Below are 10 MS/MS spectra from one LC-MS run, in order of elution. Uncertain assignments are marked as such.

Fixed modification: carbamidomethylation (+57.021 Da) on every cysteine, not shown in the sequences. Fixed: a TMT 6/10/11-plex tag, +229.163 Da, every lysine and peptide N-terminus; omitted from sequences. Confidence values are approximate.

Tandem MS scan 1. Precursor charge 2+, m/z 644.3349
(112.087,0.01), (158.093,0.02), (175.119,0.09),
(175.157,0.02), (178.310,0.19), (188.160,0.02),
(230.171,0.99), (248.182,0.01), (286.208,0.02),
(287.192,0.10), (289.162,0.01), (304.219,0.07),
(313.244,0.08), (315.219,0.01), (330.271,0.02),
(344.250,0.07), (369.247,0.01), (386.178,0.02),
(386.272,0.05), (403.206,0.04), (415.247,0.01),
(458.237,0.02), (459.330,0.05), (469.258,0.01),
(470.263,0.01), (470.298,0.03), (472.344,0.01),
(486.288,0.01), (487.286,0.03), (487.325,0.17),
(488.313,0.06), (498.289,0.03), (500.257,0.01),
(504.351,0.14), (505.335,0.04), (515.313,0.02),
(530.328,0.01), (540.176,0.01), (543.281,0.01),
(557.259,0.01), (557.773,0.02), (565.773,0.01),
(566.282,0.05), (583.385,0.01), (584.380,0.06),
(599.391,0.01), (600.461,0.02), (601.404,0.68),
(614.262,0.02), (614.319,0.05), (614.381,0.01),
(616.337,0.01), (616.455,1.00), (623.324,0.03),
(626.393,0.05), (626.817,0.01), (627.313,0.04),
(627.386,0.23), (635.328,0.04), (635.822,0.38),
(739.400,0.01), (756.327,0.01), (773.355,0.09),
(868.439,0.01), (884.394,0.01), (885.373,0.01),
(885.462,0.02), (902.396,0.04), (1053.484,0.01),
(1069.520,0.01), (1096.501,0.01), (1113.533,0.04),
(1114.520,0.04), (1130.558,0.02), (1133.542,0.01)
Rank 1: REPGSENNR
Assignment confidence: likely, 75%
Assignments:
ion	m/z
y1	175.119
y2	289.162
y3	403.206
y7	773.355
y8	902.396
b1	386.272
b2	515.313
b6	885.462
b7^2	500.257
y1-NH3	158.093
y3-NH3	386.178
y7-NH3	756.327
y8-H2O	884.394
y8-NH3	885.373
b2-NH3	498.289
b5-NH3	739.400
b6-NH3	868.439
a2	487.325
precursor-H2O^2	635.328
precursor-NH3^2	635.822
imm R-NH3	112.087
intact tag	230.171

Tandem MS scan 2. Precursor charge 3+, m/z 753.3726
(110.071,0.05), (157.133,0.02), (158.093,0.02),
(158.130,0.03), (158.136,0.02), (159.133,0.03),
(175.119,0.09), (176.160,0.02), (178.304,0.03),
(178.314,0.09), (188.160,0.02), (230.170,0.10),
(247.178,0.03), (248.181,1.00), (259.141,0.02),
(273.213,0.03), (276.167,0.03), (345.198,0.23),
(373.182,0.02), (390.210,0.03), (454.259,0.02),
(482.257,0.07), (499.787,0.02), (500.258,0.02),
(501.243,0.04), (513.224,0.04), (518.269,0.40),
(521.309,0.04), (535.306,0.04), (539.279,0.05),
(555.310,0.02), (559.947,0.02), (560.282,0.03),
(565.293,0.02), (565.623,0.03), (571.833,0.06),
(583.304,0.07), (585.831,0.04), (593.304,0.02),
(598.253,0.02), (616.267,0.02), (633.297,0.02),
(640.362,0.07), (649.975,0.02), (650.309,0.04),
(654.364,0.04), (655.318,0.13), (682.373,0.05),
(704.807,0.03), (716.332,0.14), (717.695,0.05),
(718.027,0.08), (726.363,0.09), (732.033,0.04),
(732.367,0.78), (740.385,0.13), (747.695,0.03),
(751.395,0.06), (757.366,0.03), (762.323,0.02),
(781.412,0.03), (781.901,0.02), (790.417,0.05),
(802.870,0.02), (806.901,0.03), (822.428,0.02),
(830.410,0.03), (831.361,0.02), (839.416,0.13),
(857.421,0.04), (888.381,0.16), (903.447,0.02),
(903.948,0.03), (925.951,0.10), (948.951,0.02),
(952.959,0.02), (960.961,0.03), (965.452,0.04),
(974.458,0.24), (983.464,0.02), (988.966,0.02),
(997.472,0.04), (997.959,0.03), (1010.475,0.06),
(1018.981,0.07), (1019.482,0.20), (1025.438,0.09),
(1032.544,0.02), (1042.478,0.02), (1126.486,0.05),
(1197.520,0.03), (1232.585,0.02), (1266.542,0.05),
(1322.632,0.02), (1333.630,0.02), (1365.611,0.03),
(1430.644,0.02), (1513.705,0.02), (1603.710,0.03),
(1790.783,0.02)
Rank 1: unidentified

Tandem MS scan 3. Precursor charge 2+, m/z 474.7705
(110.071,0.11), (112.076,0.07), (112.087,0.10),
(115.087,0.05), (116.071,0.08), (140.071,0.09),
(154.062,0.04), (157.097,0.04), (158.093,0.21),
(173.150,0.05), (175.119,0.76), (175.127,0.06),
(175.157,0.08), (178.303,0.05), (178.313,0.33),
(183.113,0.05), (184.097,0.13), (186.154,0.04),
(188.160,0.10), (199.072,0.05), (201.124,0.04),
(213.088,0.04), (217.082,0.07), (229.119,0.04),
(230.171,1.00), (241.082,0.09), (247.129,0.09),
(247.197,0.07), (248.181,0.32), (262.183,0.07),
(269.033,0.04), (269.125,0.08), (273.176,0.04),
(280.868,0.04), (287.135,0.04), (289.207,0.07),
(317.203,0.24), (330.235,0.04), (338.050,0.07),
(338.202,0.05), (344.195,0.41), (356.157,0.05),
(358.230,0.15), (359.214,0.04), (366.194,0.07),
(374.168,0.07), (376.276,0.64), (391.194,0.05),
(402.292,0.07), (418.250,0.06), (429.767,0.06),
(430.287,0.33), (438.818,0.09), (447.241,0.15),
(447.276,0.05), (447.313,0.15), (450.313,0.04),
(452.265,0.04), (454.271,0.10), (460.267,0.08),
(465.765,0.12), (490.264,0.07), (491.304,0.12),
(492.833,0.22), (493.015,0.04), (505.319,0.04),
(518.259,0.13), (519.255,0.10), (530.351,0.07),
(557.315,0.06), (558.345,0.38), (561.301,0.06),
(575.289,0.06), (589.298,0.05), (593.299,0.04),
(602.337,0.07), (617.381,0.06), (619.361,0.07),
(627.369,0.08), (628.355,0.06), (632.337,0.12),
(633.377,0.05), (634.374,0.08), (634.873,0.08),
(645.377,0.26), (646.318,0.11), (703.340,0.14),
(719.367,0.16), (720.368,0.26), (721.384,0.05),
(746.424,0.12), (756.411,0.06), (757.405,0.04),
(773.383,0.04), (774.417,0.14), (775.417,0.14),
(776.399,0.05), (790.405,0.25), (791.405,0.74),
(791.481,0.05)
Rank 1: SIAGSER
Assignment confidence: possible, 40%
Assignments:
ion	m/z
y1	175.119
y3	391.194
y5	519.255
y6	632.337
b1	317.203
b2	430.287
b4	558.345
b5	645.377
b6	774.417
y1-NH3	158.093
y2-NH3	287.135
y3-NH3	374.168
b5-H2O	627.369
b6-H2O	756.411
a1	289.207
a2	402.292
a4	530.351
a5	617.381
a6	746.424
precursor-H2O^2	465.765
imm R-NH3	112.087
intact tag	230.171
b6+i	775.417

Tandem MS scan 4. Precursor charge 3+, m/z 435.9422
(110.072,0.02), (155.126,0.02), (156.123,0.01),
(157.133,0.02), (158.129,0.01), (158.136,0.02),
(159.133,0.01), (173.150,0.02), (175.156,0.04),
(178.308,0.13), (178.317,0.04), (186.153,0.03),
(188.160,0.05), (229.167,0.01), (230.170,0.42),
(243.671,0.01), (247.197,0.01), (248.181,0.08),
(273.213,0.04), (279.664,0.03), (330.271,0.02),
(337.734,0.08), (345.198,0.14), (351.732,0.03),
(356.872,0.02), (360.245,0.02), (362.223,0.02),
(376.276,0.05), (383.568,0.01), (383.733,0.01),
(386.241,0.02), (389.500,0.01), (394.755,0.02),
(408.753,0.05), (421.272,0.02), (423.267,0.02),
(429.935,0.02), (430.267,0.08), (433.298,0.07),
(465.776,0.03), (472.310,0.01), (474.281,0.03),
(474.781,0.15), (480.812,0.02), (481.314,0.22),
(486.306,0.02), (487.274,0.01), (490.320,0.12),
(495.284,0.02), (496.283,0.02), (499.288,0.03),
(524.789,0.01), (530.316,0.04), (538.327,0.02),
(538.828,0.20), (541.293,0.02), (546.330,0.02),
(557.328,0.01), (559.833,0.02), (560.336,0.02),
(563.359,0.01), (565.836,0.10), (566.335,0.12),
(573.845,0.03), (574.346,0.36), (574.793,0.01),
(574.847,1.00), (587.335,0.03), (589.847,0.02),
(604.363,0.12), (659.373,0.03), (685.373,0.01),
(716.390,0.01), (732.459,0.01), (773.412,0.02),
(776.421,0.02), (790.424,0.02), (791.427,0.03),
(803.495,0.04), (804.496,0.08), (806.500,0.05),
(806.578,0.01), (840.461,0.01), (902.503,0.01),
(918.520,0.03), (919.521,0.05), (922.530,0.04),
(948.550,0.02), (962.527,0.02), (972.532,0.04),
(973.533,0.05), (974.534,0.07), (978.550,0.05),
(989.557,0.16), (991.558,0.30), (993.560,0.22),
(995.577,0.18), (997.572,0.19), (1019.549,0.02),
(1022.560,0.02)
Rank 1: KDGGGGK
Assignment confidence: unlikely, 30%
Assignments:
ion	m/z
y1	376.276
y2	433.298
y3	490.320
y5	604.363
b2^2	351.732
b4^2	408.753
b6^2	465.776
y3-H2O	472.310
y4-NH3	530.316
y5-NH3	587.335
precursor-H2O^3	429.935
precursor-NH3^3	430.267
intact tag	230.170

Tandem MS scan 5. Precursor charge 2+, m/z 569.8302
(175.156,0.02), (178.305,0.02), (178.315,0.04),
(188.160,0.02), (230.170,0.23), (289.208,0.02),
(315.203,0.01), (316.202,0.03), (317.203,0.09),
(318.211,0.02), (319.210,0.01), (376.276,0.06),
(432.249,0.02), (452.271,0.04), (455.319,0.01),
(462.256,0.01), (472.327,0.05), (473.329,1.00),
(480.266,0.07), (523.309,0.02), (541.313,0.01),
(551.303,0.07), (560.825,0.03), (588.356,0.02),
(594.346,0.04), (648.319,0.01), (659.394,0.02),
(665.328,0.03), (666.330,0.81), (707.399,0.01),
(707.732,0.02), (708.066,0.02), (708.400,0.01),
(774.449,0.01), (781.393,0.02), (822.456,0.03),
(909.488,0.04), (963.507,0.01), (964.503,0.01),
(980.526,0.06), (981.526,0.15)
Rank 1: no peptide assigned

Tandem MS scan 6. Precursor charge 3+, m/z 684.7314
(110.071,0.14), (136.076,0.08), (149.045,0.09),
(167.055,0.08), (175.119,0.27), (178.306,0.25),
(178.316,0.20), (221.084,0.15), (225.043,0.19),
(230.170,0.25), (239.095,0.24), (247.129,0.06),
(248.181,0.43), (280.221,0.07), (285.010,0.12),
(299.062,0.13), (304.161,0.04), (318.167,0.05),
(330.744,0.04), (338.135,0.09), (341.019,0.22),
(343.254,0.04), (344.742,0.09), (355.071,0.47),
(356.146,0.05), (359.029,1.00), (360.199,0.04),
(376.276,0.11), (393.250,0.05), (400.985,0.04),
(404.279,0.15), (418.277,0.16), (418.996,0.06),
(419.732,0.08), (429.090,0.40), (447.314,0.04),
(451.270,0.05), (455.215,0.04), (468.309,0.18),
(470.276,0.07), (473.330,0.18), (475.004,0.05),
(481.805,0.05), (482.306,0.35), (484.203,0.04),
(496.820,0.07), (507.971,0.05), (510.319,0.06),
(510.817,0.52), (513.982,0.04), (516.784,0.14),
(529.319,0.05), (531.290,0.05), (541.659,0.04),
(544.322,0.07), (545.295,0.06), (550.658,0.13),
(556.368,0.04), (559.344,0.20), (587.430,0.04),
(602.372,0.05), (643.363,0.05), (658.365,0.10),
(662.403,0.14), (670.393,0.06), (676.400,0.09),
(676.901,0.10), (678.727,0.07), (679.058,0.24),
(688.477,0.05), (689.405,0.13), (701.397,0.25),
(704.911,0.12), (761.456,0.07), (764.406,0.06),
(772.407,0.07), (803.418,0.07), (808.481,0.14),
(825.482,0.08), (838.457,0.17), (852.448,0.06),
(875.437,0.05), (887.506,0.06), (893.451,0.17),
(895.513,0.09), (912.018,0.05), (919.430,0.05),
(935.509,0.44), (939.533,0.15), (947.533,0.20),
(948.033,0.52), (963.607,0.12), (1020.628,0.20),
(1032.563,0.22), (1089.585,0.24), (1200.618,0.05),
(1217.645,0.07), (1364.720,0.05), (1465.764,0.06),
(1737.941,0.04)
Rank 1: no peptide assigned

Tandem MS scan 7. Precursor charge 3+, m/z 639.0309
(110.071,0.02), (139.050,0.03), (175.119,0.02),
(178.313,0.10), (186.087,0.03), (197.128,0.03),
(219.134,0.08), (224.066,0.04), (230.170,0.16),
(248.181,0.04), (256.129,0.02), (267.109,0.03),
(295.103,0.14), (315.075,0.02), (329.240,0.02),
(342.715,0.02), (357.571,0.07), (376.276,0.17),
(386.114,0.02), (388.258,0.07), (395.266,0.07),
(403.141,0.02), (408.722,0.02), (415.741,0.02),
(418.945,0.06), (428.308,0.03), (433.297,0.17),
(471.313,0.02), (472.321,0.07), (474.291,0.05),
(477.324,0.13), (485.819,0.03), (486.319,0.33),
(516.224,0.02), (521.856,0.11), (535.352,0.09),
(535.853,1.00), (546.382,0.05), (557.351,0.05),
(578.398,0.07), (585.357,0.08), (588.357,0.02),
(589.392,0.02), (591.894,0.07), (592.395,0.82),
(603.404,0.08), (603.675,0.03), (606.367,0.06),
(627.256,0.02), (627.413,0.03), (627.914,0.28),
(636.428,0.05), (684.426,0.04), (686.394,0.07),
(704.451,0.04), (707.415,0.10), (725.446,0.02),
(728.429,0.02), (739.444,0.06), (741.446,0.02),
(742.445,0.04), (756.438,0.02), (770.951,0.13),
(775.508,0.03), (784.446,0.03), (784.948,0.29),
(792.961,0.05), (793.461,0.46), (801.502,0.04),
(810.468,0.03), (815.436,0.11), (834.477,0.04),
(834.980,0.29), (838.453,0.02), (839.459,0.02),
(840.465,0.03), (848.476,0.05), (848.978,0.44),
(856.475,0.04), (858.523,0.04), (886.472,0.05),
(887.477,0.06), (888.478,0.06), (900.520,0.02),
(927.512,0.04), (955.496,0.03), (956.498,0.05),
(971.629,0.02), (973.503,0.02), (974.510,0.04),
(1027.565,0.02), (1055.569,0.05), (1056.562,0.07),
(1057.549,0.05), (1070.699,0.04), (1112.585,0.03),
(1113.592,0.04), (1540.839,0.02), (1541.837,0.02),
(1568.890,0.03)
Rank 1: unassigned
Seems to contain ions of: VVEEEASTMTETK, charge 3, m/z 638.01; its peaks: y1 376.276, b2 428.308, y2 477.324, b3 557.351, y3 606.367, b4 686.394, y4 707.415, b5 815.436, y5 838.453, b6 886.472, b7 973.503

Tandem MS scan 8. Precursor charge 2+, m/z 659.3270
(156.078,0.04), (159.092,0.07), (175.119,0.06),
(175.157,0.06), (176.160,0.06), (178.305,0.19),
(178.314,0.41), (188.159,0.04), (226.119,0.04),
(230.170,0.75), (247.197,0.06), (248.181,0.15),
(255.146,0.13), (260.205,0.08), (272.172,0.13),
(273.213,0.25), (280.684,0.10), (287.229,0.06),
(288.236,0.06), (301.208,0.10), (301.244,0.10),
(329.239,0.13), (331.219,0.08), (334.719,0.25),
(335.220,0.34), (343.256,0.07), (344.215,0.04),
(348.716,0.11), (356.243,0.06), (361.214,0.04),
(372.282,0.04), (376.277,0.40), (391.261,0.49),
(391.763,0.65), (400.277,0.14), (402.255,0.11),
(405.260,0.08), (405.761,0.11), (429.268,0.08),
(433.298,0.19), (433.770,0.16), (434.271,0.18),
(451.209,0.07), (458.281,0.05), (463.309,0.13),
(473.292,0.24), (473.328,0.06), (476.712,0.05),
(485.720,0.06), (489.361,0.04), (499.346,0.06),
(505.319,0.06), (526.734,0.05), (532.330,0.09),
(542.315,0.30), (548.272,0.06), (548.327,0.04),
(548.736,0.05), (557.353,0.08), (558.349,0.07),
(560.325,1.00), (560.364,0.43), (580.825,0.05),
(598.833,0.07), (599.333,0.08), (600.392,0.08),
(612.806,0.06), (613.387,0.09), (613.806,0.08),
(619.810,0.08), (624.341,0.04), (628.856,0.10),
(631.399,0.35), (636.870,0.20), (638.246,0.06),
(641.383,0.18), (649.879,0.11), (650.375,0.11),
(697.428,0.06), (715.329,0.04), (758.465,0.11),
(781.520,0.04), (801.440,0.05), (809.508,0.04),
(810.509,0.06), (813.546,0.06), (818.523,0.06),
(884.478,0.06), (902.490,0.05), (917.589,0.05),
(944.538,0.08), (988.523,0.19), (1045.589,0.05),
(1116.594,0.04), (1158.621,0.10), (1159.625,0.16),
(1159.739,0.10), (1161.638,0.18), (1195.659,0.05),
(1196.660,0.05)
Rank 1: unidentified
Seems to contain ions of: VTQLSWTPR, charge 2, m/z 658.88; its peaks: y1 175.119, y2 272.172, b3 558.349, b5 758.465, b6 944.538, y8 988.523, b7 1045.589

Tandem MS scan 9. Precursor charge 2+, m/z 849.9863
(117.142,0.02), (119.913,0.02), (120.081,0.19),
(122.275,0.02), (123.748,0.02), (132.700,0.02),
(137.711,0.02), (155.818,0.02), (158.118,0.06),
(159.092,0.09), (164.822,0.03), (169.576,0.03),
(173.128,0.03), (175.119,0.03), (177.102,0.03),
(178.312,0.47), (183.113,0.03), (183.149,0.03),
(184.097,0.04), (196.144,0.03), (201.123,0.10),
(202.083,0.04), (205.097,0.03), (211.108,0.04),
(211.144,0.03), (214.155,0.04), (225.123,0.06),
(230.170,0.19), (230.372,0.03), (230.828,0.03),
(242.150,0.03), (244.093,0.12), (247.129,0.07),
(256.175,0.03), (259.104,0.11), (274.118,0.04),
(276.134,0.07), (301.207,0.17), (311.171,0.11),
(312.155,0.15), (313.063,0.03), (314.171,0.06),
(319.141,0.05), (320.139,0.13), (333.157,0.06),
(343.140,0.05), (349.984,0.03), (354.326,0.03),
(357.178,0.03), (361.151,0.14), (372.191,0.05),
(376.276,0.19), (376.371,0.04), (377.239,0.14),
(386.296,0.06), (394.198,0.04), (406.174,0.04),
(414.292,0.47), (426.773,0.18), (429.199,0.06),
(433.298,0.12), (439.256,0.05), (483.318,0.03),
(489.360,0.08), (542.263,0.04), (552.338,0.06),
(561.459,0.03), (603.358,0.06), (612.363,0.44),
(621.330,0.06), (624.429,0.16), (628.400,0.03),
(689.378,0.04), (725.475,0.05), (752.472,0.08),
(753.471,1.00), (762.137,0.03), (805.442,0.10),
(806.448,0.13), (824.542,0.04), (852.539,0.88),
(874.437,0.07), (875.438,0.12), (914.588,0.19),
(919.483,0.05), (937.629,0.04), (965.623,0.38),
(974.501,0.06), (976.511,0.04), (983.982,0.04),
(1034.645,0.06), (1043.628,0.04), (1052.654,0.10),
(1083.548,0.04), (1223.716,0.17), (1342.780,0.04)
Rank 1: no peptide assigned

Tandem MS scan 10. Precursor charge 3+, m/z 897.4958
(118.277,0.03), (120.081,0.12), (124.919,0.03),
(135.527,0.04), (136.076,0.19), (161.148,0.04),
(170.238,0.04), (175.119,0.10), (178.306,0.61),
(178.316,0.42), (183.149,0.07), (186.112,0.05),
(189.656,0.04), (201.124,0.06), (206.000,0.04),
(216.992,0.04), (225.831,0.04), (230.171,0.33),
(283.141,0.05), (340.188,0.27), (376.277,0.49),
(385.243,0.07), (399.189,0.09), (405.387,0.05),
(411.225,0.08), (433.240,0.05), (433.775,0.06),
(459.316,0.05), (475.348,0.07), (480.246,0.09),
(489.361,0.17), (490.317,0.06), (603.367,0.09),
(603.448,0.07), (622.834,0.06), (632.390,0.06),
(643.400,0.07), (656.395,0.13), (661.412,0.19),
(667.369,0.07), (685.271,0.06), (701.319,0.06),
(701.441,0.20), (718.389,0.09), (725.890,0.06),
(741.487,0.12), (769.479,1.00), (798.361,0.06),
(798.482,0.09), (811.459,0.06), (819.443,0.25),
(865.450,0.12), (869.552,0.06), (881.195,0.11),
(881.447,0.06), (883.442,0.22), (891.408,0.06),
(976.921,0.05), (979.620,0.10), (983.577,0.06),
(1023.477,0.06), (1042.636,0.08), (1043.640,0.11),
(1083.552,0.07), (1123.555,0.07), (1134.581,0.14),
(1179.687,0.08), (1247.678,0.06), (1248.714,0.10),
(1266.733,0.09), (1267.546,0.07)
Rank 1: VGNVGLPLEASLLDSITDGSM[Oxidation]K
Assignment confidence: probable, 90%
Assignments:
ion	m/z
y1	376.277
y4	667.369
y6	883.442
y8	1083.552
b5	656.395
b6	769.479
b8	979.620
b10	1179.687
b11	1266.733
y2-CH4SO	459.316
y4-CH4SO	603.367
y6-CH4SO	819.443
y9-CH4SO	1134.581
y10-CH4SO	1247.678
b11-H2O	1248.714
a6	741.487
int PLE	340.188
int ASLL	385.243
int PLEA	411.225
intact tag	230.171

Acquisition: Material from Arabidopsis thaliana was analysed. Experimental condition: strain: Col-4; material: seedlings; genotype: wild type; medium: half-strength Murashige and Skoog, 1% sucrose, agar; fraction: 5. Enzyme used for proteolysis: trypsin. Spectra from Orbitrap Fusion Lumos, fragmentation method HCD.